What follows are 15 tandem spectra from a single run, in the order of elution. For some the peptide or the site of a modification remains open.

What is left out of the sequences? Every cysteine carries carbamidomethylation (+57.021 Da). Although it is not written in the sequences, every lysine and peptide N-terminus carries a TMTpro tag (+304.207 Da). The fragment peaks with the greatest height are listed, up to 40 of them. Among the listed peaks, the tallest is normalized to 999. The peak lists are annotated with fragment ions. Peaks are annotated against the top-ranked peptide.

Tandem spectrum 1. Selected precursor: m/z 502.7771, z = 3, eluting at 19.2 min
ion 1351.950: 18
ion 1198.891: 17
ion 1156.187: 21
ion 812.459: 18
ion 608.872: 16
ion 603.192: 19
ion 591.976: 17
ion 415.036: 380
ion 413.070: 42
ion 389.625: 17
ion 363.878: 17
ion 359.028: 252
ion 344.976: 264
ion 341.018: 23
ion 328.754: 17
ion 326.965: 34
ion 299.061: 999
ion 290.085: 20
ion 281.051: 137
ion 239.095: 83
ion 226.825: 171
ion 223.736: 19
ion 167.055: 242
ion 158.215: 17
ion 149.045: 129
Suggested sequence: no peptide assigned
Measured neutral mass: 1505.309 Da

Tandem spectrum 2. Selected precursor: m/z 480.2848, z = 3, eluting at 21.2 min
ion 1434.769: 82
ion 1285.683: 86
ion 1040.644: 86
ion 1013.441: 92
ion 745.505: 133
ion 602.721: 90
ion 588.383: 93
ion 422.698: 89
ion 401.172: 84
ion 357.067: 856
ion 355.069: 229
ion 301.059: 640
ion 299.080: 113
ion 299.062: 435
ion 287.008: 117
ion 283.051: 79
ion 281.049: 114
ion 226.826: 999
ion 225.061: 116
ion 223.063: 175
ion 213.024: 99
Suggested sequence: no reliable match
Measured neutral mass: 1437.833 Da

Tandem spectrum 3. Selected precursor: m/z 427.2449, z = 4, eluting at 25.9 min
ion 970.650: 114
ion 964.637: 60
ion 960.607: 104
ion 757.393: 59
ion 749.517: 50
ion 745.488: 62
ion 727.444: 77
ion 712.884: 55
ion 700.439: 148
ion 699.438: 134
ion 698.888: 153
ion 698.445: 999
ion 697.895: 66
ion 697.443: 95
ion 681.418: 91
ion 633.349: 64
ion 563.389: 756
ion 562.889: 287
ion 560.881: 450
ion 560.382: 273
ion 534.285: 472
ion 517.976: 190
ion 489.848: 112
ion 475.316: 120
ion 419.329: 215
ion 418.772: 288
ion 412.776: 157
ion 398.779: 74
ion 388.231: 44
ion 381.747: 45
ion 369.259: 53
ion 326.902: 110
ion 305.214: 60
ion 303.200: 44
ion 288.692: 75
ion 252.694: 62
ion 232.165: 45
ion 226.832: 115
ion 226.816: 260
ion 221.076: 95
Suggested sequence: none found
Measured neutral mass: 1704.950 Da

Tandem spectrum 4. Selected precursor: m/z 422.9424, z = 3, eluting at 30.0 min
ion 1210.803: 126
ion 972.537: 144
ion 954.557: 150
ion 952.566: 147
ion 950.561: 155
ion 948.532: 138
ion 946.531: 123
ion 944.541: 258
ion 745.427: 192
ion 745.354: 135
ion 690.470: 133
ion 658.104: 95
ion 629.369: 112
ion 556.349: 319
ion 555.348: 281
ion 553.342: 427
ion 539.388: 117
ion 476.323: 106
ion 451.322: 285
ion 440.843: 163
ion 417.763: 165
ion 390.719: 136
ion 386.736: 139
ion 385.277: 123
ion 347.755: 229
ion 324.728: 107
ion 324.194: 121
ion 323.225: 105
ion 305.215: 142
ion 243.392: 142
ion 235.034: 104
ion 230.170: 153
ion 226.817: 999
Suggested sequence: unknown
Measured neutral mass: 1265.805 Da

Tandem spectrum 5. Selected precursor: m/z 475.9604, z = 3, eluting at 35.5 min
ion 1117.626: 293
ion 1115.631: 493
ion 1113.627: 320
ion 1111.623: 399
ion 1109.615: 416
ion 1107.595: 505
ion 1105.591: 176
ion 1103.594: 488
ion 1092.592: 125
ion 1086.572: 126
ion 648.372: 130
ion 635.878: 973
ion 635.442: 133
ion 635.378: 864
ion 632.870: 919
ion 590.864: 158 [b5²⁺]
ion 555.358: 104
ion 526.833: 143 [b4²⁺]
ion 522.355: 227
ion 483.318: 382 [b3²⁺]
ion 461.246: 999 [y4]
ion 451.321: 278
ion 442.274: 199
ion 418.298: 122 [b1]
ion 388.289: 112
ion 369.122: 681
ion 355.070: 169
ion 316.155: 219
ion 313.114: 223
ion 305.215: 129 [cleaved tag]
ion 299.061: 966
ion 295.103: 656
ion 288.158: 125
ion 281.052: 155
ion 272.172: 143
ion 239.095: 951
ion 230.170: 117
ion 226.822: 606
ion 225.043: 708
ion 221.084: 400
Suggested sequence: LKDSQAR
Reliability: weak
Measured neutral mass: 1424.859 Da

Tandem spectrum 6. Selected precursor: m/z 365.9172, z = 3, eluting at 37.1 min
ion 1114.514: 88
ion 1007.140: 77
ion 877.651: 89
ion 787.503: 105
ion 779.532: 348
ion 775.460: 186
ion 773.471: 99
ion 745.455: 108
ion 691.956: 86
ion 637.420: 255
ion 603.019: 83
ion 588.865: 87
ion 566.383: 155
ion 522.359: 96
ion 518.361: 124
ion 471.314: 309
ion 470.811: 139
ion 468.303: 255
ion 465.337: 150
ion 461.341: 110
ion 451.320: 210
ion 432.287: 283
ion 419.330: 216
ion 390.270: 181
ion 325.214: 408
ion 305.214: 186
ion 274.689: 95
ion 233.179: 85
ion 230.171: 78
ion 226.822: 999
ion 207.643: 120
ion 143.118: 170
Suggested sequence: not identified
Measured neutral mass: 1094.730 Da

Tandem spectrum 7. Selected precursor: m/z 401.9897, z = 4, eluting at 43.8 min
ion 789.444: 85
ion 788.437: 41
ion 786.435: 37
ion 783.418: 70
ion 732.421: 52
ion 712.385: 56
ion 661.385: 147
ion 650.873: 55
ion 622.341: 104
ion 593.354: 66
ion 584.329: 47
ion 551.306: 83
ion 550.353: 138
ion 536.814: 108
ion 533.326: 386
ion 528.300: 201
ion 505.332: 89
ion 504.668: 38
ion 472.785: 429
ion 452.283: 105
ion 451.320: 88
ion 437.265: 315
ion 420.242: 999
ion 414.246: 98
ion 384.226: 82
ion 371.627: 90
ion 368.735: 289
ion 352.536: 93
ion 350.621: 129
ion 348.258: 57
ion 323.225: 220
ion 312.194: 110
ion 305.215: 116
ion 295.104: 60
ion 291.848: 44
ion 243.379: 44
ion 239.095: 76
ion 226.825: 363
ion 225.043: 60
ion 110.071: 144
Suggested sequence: unknown
Measured neutral mass: 1603.930 Da

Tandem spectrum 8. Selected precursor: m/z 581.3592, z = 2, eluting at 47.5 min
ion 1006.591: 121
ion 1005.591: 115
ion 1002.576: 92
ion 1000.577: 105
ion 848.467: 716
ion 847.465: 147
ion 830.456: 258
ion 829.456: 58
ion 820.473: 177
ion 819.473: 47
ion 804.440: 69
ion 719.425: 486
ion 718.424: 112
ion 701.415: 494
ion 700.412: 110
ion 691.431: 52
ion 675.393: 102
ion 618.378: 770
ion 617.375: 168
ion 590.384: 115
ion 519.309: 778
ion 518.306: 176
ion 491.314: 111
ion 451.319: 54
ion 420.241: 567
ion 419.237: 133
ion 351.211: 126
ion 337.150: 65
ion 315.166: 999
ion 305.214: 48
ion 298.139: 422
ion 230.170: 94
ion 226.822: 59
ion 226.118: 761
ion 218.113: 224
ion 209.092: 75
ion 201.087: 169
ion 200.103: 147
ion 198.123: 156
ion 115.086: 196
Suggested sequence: none found
Measured neutral mass: 1160.704 Da

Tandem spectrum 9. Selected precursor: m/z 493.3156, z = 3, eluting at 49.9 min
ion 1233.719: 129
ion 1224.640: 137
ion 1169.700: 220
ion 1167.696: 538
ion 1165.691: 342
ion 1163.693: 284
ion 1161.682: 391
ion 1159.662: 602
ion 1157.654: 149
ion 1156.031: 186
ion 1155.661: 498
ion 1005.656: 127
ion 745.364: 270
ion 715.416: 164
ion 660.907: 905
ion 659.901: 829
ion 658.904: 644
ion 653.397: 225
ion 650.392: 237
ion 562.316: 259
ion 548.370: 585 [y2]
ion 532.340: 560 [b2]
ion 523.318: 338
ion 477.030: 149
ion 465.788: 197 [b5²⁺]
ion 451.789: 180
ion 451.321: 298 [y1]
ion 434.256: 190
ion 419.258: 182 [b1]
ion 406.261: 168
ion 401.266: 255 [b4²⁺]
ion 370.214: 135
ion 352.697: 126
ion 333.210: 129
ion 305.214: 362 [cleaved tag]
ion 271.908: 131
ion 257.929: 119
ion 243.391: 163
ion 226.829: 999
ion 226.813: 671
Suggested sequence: NILREPK
Reliability: strong
From protein: Uncharacterized protein (Bd3391, Q6MHZ3)
Measured neutral mass: 1476.925 Da
Order taken from the database: L3-R4

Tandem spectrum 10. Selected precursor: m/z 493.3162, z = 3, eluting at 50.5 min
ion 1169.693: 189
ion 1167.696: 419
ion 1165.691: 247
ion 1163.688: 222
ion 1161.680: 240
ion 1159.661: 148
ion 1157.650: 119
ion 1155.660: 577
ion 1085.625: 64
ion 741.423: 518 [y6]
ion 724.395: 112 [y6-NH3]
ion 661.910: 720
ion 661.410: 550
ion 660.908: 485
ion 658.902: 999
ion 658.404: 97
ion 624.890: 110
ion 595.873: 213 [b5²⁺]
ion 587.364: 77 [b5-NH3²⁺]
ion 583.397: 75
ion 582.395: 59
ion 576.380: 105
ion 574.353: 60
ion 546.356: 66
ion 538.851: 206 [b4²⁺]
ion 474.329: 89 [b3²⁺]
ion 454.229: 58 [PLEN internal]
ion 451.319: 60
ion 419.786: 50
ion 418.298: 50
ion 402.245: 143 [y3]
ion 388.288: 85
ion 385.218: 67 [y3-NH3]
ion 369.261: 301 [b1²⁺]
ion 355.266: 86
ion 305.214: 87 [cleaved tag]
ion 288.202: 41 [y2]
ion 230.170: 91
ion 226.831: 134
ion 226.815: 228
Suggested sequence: KPLENLR
Reliability: weak
Measured neutral mass: 1476.927 Da

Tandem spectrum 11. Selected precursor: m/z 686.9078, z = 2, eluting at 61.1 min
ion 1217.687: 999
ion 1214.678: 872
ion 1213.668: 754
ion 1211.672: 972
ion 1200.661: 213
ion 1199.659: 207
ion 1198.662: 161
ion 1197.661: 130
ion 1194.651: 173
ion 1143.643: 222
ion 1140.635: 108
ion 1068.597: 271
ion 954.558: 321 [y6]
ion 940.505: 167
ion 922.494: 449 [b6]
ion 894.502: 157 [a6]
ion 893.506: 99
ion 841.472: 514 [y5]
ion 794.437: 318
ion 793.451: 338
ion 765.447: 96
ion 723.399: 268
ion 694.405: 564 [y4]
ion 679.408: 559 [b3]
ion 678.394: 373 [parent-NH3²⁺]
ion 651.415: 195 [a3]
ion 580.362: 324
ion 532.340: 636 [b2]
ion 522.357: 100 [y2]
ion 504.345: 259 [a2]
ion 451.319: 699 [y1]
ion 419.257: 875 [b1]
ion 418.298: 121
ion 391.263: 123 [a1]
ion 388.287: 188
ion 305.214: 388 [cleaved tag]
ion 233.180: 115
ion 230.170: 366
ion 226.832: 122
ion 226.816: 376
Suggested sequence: NLFGDAK
Reliability: very weak
Other candidates: NLGFDAK - very weak
The order of two neighbouring residues is in doubt.
Measured neutral mass: 1371.801 Da

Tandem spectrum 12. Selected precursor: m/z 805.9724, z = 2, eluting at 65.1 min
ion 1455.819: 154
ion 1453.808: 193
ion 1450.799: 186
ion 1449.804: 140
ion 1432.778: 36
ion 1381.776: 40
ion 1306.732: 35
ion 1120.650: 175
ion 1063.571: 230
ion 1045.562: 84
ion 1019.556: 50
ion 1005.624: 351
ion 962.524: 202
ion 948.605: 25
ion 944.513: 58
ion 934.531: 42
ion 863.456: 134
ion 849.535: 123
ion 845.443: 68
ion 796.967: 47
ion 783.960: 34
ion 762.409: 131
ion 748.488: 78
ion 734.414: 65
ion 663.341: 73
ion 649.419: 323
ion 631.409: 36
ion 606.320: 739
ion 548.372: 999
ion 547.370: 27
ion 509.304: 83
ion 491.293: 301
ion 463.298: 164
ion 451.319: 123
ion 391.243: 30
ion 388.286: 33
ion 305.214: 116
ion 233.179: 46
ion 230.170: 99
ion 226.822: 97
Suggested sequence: unidentified
Measured neutral mass: 1609.930 Da

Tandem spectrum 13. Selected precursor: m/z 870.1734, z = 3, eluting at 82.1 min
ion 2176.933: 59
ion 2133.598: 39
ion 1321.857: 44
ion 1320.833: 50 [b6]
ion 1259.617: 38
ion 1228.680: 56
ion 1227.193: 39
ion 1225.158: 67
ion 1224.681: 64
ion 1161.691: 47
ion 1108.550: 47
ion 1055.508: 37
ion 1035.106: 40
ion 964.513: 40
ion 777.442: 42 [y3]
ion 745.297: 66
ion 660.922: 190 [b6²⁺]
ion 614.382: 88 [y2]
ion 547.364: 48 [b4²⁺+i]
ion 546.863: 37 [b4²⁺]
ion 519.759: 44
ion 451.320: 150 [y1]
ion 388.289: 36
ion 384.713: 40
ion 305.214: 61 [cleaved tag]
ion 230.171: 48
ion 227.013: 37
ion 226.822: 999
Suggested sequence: KILELDIPDGEYYK
Reliability: strong
From protein: FHA domain-containing protein (Bd0474, Q6MQJ2)
Measured neutral mass: 2607.498 Da
Order taken from the database: K1-E4, L5-D6, I7-E11

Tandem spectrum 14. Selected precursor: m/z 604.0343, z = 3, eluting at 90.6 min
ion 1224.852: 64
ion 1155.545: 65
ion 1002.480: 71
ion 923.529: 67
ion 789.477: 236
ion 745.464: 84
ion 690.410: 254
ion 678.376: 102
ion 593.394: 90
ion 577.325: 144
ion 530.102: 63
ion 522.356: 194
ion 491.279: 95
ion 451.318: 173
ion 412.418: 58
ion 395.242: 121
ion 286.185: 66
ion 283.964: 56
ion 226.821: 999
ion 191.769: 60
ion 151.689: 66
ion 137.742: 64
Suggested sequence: not identified
Measured neutral mass: 1809.081 Da

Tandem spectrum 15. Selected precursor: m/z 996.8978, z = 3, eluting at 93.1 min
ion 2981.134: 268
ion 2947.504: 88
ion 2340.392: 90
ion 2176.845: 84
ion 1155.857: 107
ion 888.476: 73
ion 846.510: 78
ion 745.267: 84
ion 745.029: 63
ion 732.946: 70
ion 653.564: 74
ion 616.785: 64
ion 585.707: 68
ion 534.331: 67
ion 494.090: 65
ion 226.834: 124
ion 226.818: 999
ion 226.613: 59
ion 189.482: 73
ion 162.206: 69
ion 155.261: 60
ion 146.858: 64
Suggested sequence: no confident match
Measured neutral mass: 2987.672 Da

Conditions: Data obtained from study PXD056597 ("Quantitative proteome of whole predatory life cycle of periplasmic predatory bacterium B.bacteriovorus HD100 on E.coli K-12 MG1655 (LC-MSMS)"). organism=Bdellovibrio bacteriovorus HD100. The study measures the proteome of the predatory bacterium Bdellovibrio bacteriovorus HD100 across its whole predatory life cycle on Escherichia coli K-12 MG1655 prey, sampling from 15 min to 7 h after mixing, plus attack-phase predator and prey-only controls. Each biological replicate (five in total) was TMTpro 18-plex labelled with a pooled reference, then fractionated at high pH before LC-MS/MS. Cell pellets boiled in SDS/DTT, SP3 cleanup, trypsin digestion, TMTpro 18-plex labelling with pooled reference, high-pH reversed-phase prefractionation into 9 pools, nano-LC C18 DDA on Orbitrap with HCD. The sample: strain: HD100 and K-12 MG1655; material: cell pellet; genotype: wild type; medium: Ca/HEPES buffer. The proteins were cleaved with trypsin. What were the spectra measured on? Orbitrap Fusion Lumos.